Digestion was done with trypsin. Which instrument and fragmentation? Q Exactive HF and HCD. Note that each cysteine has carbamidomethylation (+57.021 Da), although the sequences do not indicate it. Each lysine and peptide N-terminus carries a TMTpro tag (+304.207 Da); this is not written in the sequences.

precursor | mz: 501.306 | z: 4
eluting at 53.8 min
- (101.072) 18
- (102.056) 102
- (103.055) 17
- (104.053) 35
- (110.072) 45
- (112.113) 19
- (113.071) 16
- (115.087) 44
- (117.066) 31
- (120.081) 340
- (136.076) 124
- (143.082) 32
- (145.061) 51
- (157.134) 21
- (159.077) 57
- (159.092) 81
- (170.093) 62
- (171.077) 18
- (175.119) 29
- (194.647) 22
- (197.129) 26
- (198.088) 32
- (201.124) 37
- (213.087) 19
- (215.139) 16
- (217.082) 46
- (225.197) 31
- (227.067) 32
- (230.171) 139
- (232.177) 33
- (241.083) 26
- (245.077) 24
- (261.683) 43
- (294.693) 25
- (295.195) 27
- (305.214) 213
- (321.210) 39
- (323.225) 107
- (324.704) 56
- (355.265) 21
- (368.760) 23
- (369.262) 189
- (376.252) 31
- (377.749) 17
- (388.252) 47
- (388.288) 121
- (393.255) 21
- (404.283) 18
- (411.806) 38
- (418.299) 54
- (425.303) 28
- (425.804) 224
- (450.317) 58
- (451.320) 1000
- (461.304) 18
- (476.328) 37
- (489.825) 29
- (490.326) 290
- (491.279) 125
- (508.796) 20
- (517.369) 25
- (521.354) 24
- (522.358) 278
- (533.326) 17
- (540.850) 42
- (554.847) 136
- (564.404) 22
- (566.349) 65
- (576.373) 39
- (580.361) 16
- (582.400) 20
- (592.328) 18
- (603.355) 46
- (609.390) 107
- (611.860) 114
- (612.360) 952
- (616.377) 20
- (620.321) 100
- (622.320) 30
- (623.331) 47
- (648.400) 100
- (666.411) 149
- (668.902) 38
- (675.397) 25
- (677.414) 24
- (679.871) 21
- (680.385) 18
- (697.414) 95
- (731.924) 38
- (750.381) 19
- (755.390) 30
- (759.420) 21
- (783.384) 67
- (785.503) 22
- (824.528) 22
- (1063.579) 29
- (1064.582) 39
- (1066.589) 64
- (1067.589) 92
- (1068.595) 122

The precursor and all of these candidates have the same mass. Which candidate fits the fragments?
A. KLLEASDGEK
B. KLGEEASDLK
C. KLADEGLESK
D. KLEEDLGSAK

KLEEDLGSAK, labeled D. b and y ions with a match: 4 for A, 4 for B, 4 for C and 12 for D.

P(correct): 99%
Fragment assignments: 102.06 [E immonium], 117.07 [int. GS-CO], 145.06 [int. GS], 159.08 [int. SA], 217.08 [int. ED-CO], 227.07 [int. ED-H2O], 245.08 [int. ED], 261.68 [y2^2], 305.21 [tag ion], 324.70 [y4-H2O^2], 369.26 [b1^2], 425.80 [b2^2], 451.32 [y1], 490.33 [b3^2], 522.36 [y2], 554.85 [b4^2], 603.36 [b5-H2O^2], 609.39 [y3], 612.36 [b5^2], 648.40 [y4-H2O], 666.41 [y4], 668.90 [b6^2], 697.41 [b7^2], 731.92 [b8-H2O^2]